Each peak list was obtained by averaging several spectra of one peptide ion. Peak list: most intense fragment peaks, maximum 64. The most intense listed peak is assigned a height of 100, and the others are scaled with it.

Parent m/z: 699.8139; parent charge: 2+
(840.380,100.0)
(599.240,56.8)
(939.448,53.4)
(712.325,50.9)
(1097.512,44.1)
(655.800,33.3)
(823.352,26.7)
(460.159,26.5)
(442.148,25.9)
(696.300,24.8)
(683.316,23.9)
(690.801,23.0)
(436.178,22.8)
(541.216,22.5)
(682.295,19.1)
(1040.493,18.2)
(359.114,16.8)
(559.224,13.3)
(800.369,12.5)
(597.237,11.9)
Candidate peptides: {"DDAGTVQLYC[Carbamidomethyl]EK": "almost certain"}
Mods: carbamidomethylation on C10; Formula: C58H91N15O23S; Share of listed intensity explained: 82%; Cleavages seen: 7 of 11; Order taken from the database: D1-A3, C10-K12
Annotation:
b4 359.114
y3 436.178
b5-H2O 442.148
b5 460.159
b6-H2O 541.216
b6 559.224
y4 599.240
precursor-H2O²⁺ 690.801
y5 712.325
b8 800.369
y6-NH3 823.352
y6 840.380
y7 939.448
y8 1040.493
y9 1097.512

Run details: Source species: Zea mays. The fragments were produced by CID.